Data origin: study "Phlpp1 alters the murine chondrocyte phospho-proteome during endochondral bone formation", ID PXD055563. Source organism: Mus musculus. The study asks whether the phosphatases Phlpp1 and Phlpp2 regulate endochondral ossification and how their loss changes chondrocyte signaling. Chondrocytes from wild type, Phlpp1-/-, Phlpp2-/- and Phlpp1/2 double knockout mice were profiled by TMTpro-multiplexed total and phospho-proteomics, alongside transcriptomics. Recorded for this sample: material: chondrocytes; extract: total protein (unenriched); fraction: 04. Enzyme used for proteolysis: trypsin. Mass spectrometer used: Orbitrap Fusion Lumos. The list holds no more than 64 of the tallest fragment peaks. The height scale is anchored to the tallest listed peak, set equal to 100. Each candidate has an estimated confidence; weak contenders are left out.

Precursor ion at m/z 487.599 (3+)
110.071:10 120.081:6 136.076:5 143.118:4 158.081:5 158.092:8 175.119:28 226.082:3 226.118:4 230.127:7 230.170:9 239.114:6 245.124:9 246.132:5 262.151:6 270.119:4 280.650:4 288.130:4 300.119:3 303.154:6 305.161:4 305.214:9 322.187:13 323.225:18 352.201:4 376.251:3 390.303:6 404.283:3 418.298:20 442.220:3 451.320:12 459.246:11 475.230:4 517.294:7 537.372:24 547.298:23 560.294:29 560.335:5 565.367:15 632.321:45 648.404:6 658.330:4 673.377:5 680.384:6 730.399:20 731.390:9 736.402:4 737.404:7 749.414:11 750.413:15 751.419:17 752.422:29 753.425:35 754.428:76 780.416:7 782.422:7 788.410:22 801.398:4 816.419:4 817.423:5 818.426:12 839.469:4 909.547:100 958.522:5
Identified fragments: y1 +R (175.119), y2 +F (322.187), y3 +H (459.246), y3++ (230.127), y4 +T (560.294), y4++ (280.650), y5 +I (673.377), y6 +G (730.399), b2 +(tmtpro)-Q(-nh3)T (517.294), b3 +D (632.321), b4 +V (731.390), b5 +G (788.410), y1-NH3 (158.092), y2-NH3 (305.161), y3-NH3 (442.220), int(ITH) (352.201), imm H (110.071), imm F (120.081), tag ion (305.214)
Hits:
  (tmtpro)-Q(-nh3)TDVGITHFR 75%
Measured neutral mass: 1459.775 Da